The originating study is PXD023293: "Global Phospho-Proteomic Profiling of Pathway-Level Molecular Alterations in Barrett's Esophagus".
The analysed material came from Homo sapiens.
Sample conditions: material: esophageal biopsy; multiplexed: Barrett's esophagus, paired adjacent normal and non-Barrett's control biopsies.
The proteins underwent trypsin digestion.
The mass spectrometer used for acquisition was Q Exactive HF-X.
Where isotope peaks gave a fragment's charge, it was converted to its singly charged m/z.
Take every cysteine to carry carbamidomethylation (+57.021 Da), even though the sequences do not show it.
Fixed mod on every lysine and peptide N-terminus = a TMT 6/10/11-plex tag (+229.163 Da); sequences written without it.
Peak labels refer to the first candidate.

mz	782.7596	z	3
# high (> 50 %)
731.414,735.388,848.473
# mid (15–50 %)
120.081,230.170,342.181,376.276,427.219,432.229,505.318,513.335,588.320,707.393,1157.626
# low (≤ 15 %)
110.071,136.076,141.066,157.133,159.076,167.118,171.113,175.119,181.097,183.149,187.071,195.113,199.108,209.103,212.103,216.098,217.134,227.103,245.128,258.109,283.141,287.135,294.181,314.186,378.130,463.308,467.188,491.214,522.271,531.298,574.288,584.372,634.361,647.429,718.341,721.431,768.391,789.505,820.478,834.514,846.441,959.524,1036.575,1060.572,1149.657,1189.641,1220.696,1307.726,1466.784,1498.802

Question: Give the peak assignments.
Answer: 376.276 [y1]; 505.318 [y2]; 634.361 [y3]; 731.414 [y4]; 846.441 [y5]; 959.524 [y6]; 1060.572 [y7]; 1157.626 [y8]; 1498.802 [y11]; 432.229 [b2]; 531.298 [b3]; 588.320 [b4]; 735.388 [b5]; 848.473 [b6]; 1189.641 [b9]; 707.393 [a5]; 820.478 [a6]; 167.118 [int PP-CO]; 171.113 [int PT-CO]; 181.097 [int PT-H2O]; 195.113 [int PP]; 199.108 [int PT]; 217.134 [int PF-CO]; 227.103 [int PE]; 245.128 [int PF]; 342.181 [int PPF]; 427.219 [int PTLD]; 120.081 [immonium F]; 230.170 [cleaved tag]

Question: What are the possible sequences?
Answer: SDVGFLPPFPTLDPEEK (very high)